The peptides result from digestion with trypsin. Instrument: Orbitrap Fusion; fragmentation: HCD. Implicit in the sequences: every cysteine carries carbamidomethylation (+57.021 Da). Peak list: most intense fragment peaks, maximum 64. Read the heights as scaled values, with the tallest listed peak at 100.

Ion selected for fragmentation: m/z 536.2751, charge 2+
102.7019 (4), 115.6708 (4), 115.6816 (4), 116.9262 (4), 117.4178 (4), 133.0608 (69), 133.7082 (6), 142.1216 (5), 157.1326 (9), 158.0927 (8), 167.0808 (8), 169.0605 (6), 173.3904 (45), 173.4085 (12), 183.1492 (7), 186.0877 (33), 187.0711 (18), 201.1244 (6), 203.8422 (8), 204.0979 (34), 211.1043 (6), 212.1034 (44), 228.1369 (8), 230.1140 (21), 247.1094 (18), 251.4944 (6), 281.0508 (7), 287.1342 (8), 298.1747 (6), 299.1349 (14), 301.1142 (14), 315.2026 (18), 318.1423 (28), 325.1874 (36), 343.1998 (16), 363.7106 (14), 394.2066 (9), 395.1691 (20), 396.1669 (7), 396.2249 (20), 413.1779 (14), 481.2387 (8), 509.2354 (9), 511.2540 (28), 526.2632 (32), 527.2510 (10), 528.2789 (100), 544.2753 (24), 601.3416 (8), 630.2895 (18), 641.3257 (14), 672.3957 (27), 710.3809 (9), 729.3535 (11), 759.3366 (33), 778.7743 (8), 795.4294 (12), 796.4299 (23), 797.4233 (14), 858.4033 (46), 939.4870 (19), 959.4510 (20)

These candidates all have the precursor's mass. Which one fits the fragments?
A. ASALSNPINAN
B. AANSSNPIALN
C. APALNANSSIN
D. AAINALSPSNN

Answer: A
b and y ions with a match: 10 for A, 2 for B, 2 for C and 2 for D.

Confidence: very strong, 99%
Peak identities: {"133.0608": "y1", "186.0877": "y2-H2O", "187.0711": "y2-NH3", "201.1244": "int LS", "204.0979": "y2", "212.1034": "b3-H2O", "228.1369": "int IN", "230.1140": "b3", "299.1349": "int SNP", "301.1142": "y3-NH3", "315.2026": "a4", "318.1423": "y3", "325.1874": "b4-H2O", "343.1998": "b4", "396.2249": "int PINA", "511.2540": "y5-NH3", "526.2632": "b6-H2O", "527.2510": "b6-NH3", "528.2789": "y5", "544.2753": "b6", "641.3257": "b7", "729.3535": "y7", "939.4870": "b10"}